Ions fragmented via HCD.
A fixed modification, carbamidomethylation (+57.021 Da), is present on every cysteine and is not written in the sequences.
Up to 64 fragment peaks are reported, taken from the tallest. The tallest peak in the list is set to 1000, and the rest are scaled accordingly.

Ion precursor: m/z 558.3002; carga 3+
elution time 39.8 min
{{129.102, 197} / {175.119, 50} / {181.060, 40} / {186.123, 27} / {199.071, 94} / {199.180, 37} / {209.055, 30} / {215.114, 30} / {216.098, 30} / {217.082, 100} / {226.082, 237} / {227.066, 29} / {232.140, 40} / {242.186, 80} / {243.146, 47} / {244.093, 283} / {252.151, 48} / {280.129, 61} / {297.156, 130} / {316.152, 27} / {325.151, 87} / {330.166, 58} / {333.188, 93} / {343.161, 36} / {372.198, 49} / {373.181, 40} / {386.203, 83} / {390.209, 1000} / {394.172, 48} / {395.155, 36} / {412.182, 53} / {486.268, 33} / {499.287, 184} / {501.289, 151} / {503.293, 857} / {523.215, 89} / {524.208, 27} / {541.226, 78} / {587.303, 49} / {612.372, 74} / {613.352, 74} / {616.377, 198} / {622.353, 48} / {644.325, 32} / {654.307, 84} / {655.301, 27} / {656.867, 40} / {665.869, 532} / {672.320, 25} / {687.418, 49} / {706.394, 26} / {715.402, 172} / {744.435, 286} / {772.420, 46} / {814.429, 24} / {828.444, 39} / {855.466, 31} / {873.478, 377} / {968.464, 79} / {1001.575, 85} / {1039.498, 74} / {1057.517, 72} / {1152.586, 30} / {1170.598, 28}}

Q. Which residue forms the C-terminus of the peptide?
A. That is arginine (R).

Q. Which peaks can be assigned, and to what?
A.
y1: 175.119
y2: 232.140
y3: 333.188
y4: 390.209
y5: 503.293
y5^2: 252.151
y6: 616.377
y7: 687.418
y8: 744.435
y9: 873.478
y10: 1001.575
y10^2: 501.289
y12^2: 622.353
y13^2: 665.869
y14^2: 715.402
y15^2: 772.420
b2: 244.093
b3: 343.161
b6: 672.320
b10: 1057.517
b11: 1170.598
y2-17: 215.114
y4-18: 372.198
y4-17: 373.181
y5-17: 486.268
y5-18^2: 243.146
y9-18: 855.466
y12-18^2: 613.352
y13-18^2: 656.867
y14-18^2: 706.394
b2-18: 226.082
b2-17: 227.066
b3-18: 325.151
b4-18: 412.182
b5-18: 541.226
b6-18: 654.307
b9-18: 968.464
b10-18: 1039.498
b11-18: 1152.586
a2: 216.098
a6: 644.325
internal SE-18: 199.071
internal SE: 217.082
internal LK: 242.186
internal VSE: 316.152
internal SEL: 330.166
internal KEGA: 386.203

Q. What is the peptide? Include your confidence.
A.
* ENVSELKEGAILGTGR (prob. 99%)

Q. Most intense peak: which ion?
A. The ion y4 accounts for m/z 390.209: the last 4 residues (GTGR), charge 1+.